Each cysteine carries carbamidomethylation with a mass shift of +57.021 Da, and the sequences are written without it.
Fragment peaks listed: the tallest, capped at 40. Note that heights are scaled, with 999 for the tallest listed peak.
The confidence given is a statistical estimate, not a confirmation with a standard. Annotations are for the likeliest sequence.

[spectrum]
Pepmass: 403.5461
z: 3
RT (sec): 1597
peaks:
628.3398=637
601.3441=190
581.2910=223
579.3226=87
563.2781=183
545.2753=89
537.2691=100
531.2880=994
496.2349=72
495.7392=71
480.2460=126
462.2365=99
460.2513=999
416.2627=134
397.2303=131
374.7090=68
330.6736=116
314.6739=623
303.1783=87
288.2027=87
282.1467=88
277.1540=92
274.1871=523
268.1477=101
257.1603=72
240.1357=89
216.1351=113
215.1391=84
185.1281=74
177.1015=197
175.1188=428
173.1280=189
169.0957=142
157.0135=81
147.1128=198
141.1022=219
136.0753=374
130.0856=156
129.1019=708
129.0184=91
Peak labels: 175.12 [y1 +R], 274.19 [y2 +V], 460.25 [y4 +GE], 531.29 [y5 +A], 628.34 [y6 +P], 314.67 [y6 2+], 216.14 [b2 +SK], 480.25 [b4 +YT], 581.29 [b5 +T], 257.16 [y2-NH3], 462.24 [b4-H2O], 563.28 [b5-H2O], 282.15 [b5-H2O 2+], 330.67 [b6-H2O 2+], 141.10 [internal PA-CO], 169.10 [internal PA], 136.08 [Imm-Y]
Peptide candidates:
#1 SKYTTPAGEVR (prob. 99%)
Theoretical neutral mass: 1207.6197 Da
Error: -2.7 ppm
Cleavages seen: 7 of 10
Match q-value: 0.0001

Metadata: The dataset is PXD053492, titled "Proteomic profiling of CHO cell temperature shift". Source species: Cricetulus griseus. Conditions of this sample: strain: CHO-K1 (monoclonal antibody producing); material: cells; medium: SFM-II; treatment: 37 °C (no shift). The digestion used trypsin. Tandem mass spectra were obtained on Orbitrap Eclipse by means of HCD fragmentation.